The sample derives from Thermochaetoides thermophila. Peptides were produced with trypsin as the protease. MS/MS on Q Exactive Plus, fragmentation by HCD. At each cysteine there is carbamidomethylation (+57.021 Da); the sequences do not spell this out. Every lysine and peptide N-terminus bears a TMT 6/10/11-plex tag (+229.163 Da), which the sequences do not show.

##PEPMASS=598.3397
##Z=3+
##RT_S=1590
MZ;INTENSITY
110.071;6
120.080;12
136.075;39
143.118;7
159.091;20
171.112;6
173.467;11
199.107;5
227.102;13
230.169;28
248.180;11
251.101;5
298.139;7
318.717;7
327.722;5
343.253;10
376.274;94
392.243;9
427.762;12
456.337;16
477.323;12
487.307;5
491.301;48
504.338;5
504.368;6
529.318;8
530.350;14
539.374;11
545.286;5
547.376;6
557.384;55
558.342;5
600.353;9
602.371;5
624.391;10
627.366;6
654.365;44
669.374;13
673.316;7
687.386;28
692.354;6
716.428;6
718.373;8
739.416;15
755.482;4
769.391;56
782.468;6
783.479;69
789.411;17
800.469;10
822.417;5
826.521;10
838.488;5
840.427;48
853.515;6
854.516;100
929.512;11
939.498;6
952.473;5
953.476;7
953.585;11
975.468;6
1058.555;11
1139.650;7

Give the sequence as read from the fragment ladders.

The neutral mass is 1791.997 Da for the 3+ precursor at m/z 598.3397.

y series read C-terminus first; origin at water plus a proton (19.018):
y1 376.274: +357.256 = K(+229.16)
y2 491.301: +115.027 = D
y3 654.365: +163.064 = Y
y4 769.391: +115.026 = D
y5 840.427: +71.036 = A
y6 939.498: +99.071 = V
Subtract the last y ion from the whole peptide (MH+): 853.51 = a gap that this step does not resolve

b-ion ladder, read starting at the N-terminus, from a single proton (1.007):
b1 343.253: +342.246 = L/I with the terminal +229.16
b2 456.337: +113.084 = L/I
b3 557.384: +101.047 = T
b5 783.479: +226.095 = a gap (could be E + P, in either order)
b6 854.516: +71.037 = A
b7 953.585: +99.069 = V
b? 1139.650: +186.065 = a gap (could be W, or A + D, or E + G, in either order)
Delta (MH+ - H2O - last b): 635.34 = a gap that this step does not resolve

Together the steps give LLT{226.095}AVADYDK, with each open stretch written as its mass. I and L are not distinguished.

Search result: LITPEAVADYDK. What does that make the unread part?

226.095 = PE (calculated 226.095)
Total: 1792.002 Da calculated, 1791.997 Da from the precursor.

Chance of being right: 0.99
Ion assignments: 136.075 Y immonium | 143.118 int(AV-28) | 171.112 int(AV) | 199.107 int(TP) | 227.102 int(PE) | 230.169 tag ion | 298.139 int(PEA) | 343.253 b1 | 376.274 y1 | 456.337 b2 | 491.301 y2 | 539.374 b3-18 | 557.384 b3 | 654.365 y3 | 755.482 a5 | 769.391 y4 | 783.479 b5 | 822.417 y5-18 | 826.521 a6 | 840.427 y5 | 854.516 b6 | 939.498 y6 | 953.585 b7 | 1139.650 b9
Probably co-isolated: SLGACAYVDFTK (3+), giving 477.323 y2 | 487.307 b3 | 558.342 b4 | 624.391 y3 | 718.373 b5 | 739.416 y4 | 789.411 b6 | 838.488 y5 | 952.473 b7